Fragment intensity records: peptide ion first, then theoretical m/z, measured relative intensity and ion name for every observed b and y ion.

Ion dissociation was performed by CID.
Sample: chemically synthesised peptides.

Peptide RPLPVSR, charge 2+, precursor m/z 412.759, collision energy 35
```text
- x 175.119 | rel 0.32 | assignment y1
- x 232.653 | rel 0.02 | assignment b4²⁺
- x 254.161 | rel 0.12 | assignment b2
- x 262.151 | rel 0.05 | assignment y2
- x 334.708 | rel 0.70 | assignment y6²⁺
- x 361.219 | rel 0.03 | assignment y3
- x 367.245 | rel 0.24 | assignment b3
- x 458.272 | rel 0.31 | assignment y4
- x 563.366 | rel 0.26 | assignment b5
- x 571.356 | rel 0.13 | assignment y5
- x 650.398 | rel 0.37 | assignment b6
- x 668.409 | rel 1.00 | assignment y6
```

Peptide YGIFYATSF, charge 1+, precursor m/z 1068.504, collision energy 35
```text
- x 334.176 | rel 0.02 | assignment b3
- x 354.166 | rel 0.03 | assignment y3
- x 481.245 | rel 0.12 | assignment b4
- x 588.266 | rel 0.28 | assignment y5
- x 644.308 | rel 0.38 | assignment b5
- x 715.345 | rel 1.00 | assignment b6
- x 735.335 | rel 0.22 | assignment y6
- x 816.393 | rel 0.59 | assignment b7
- x 848.419 | rel 0.02 | assignment y7
- x 903.425 | rel 0.74 | assignment b8
```

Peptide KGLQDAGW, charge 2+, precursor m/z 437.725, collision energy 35
```text
- x 205.097 | rel 0.46 | assignment y1
- x 262.119 | rel 0.58 | assignment y2
- x 299.208 | rel 0.07 | assignment b3
- x 333.156 | rel 0.07 | assignment y3
- x 427.266 | rel 0.34 | assignment b4
- x 448.183 | rel 0.21 | assignment y4
- x 542.293 | rel 0.12 | assignment b5
- x 576.241 | rel 0.06 | assignment y5
- x 613.330 | rel 0.68 | assignment b6
- x 670.352 | rel 1.00 | assignment b7
- x 689.325 | rel 0.02 | assignment y6
```

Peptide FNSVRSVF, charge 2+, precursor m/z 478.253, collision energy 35
```text
- x 166.086 | rel 0.67 | assignment y1
- x 262.119 | rel 0.45 | assignment b2
- x 265.155 | rel 0.08 | assignment y2
- x 302.664 | rel 0.01 | assignment b5²⁺
- x 304.182 | rel 0.03 | assignment y5²⁺
- x 346.180 | rel 0.14 | assignment b6²⁺
- x 347.698 | rel 0.04 | assignment y6²⁺
- x 349.151 | rel 0.09 | assignment b3
- x 352.187 | rel 0.05 | assignment y3
- x 395.714 | rel 0.73 | assignment b7²⁺
- x 404.719 | rel 0.50 | assignment y7²⁺
- x 448.219 | rel 0.15 | assignment b4
- x 508.288 | rel 0.16 | assignment y4
- x 604.320 | rel 0.08 | assignment b5
- x 607.356 | rel 0.15 | assignment y5
- x 691.352 | rel 0.04 | assignment b6
- x 694.388 | rel 0.71 | assignment y6
- x 790.421 | rel 1.00 | assignment b7
- x 808.431 | rel 0.06 | assignment y7
```

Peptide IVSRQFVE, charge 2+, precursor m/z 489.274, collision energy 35
```text
- x 148.060 | rel 0.19 | assignment y1
- x 213.160 | rel 0.28 | assignment b2
- x 247.129 | rel 0.22 | assignment y2
- x 300.192 | rel 0.02 | assignment b3
- x 366.214 | rel 0.18 | assignment b6²⁺
- x 394.197 | rel 0.04 | assignment y3
- x 415.748 | rel 0.76 | assignment b7²⁺
- x 432.732 | rel 0.05 | assignment y7²⁺
- x 456.293 | rel 0.09 | assignment b4
- x 522.256 | rel 0.03 | assignment y4
- x 584.352 | rel 0.08 | assignment b5
- x 678.357 | rel 0.03 | assignment y5
- x 731.420 | rel 0.47 | assignment b6
- x 765.389 | rel 1.00 | assignment y6
- x 830.488 | rel 0.94 | assignment b7
- x 864.457 | rel 0.04 | assignment y7
```

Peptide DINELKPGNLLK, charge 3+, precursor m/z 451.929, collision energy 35
```text
- x 147.113 | rel 0.02 | assignment y1
- x 229.118 | rel 0.13 | assignment b2
- x 244.166 | rel 0.02 | assignment y4²⁺
- x 260.197 | rel 0.02 | assignment y2
- x 321.203 | rel 0.07 | assignment y6²⁺
- x 343.161 | rel 0.02 | assignment b3
- x 357.195 | rel 0.10 | assignment b6²⁺
- x 385.250 | rel 0.05 | assignment y7²⁺
- x 434.232 | rel 0.10 | assignment b8²⁺
- x 441.792 | rel 0.11 | assignment y8²⁺
- x 472.204 | rel 0.03 | assignment b4
- x 506.314 | rel 0.05 | assignment y9²⁺
- x 544.345 | rel 0.02 | assignment y5
- x 547.796 | rel 0.02 | assignment b10²⁺
- x 563.335 | rel 1.00 | assignment y10²⁺
- x 585.288 | rel 0.07 | assignment b5
- x 604.338 | rel 0.03 | assignment b11²⁺
- x 641.398 | rel 0.14 | assignment y6
- x 713.383 | rel 0.01 | assignment b6
```